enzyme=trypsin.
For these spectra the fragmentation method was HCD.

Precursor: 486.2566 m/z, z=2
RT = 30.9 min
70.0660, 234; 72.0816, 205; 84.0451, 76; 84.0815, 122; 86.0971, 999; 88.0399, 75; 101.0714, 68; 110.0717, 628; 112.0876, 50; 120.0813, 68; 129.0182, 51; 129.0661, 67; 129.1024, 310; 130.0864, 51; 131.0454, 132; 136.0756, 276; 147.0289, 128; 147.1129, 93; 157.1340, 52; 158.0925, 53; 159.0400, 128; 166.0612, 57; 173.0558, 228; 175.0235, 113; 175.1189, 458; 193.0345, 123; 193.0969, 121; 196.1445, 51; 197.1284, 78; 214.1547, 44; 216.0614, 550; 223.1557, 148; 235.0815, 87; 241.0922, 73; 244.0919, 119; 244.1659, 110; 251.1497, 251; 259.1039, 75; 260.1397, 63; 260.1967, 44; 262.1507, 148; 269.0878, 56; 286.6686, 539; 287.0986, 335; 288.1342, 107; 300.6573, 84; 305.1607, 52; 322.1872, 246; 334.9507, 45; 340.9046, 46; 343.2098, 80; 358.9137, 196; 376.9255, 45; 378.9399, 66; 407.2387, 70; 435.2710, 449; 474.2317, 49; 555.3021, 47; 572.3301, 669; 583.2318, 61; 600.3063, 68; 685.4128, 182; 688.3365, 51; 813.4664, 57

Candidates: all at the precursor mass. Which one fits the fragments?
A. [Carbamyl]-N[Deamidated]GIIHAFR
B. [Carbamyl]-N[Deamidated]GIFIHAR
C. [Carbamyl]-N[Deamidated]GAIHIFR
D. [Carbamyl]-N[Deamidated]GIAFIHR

Choice C ([Carbamyl]-N[Deamidated]GAIHIFR).

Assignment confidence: 0.99
Peak assignments:
| m/z | ion |
|---|---|
| 175.1189 | y1 |
| 322.1872 | y2 |
| 435.2710 | y3 |
| 572.3301 | y4 |
| 286.6686 | y4²⁺ |
| 685.4128 | y5 |
| 343.2098 | y5²⁺ |
| 813.4664 | y7 |
| 407.2387 | y7²⁺ |
| 159.0400 | b1 |
| 216.0614 | b2 |
| 287.0986 | b3 |
| 158.0925 | y1-NH3 |
| 305.1607 | y2-NH3 |
| 555.3021 | y4-NH3 |
| 269.0878 | b3-H2O |
| 131.0454 | a1 |
| 259.1039 | a3 |
| 101.0714 | internal GA-CO |
| 129.0661 | internal GA |
| 223.1557 | internal IH-CO |
| 251.1497 | internal IH |
| 86.0971 | immonium L/I |
| 110.0717 | immonium H |
| 112.0876 | immonium R-NH3 |
| 120.0813 | immonium F |